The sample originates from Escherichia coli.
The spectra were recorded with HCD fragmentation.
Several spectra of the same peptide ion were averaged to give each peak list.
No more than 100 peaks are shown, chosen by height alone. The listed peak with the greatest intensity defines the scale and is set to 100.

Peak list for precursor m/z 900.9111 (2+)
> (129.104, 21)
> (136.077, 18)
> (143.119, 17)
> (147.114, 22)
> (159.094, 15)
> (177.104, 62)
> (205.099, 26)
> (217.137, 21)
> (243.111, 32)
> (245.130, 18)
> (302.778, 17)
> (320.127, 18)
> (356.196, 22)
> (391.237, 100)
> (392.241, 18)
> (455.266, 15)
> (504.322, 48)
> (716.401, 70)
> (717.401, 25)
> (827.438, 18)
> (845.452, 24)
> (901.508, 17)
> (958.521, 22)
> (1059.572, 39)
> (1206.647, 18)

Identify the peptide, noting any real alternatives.
GFDDC(cam)FTIEPDLPFK (99%)

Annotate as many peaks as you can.
- 391.237: y(3)+
- 716.401: y(6)+
- 177.104: a(2)+
- 504.322: y(4)+
- 1059.572: y(9)+
- 205.099: b(2)+
- 717.401: y(6)+ 13C
- 845.452: y(7)+
- 958.521: y(8)+
- 147.114: y(1)+
- 129.104: y(1)-H2O+
- 217.137: int. PF-CO
- 827.438: y(7)-H2O+
- 1206.647: y(10)+
- 392.241: y(3)+ 13C
- 245.130: int. PF
- 320.127: b(3)+

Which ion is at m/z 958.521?
m/z: 958.521 | Ion: y(8)+ | Description: the last 8 residues (IEPDLPFK), charge 1+

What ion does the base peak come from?
m/z 391.237 is identified as y(3)+, representing the last 3 residues (PFK), charge 1+.